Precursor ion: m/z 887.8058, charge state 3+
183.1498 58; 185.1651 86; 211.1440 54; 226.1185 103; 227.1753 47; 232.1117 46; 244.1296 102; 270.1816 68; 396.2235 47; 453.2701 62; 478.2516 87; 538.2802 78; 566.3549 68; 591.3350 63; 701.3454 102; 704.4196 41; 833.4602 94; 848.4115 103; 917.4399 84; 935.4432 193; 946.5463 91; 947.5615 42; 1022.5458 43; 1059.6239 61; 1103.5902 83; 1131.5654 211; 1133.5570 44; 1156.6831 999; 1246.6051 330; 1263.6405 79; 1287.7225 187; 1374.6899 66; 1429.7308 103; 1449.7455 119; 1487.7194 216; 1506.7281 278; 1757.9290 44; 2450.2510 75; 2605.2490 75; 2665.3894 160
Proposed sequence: VIGMHYFSPVDKMPLLEIITTEK
Confidence: firm, 99%
Chemical formula: C123H197N27O34S2
Monoisotopic mass: 2660.3958 Da
Share of listed intensity explained: 66%
Cleavages seen: 14 of 22
Species: Nematostella vectensis
Neutral mass: 2660.396 Da
Order not shown by the fragments: V1-G3, M4-H5, P9-V10, D11-K12, T20-K23
What each peak is:
y4 478.2516
y5 591.3350
y6 704.4196
y7 833.4602
y8 946.5463
y9 1059.6239
y10 1156.6831
y11 1287.7225
b3 270.1816
b5 538.2802
b6 701.3454
b7 848.4115
b8 935.4432
b10 1131.5654
b12 1374.6899
b8-H2O 917.4399
b13-H2O 1487.7194
a2 185.1651
int PL-CO 183.1498
int PL 211.1440
int LL 227.1753
int DK 244.1296
int PLLE 453.2701
int PLLEI 566.3549

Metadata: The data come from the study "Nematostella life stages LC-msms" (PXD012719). The origin of the sample is Nematostella vectensis. Proteins were cut into peptides with trypsin. Spectrometer: Q Exactive. Where isotope peaks gave a fragment's charge, it was converted to its singly charged m/z.